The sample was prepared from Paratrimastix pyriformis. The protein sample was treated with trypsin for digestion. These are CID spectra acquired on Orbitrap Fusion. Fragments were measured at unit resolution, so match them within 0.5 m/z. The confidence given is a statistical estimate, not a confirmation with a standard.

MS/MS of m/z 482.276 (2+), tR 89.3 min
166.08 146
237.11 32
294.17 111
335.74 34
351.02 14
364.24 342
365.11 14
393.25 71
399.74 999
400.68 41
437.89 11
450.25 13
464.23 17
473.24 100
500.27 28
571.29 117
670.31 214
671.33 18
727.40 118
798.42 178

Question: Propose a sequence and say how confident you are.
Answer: (+229.16)-QAAAVGAF, 0.99

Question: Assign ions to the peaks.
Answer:
- 166.08: y1
- 237.11: y2
- 294.17: y3
- 393.25: y4
- 464.23: y5
- 500.27: b3
- 571.29: b4
- 670.31: b5
- 727.40: b6
- 798.42: b7
- 473.24: precursor-18^2
- 671.33: b5 isotope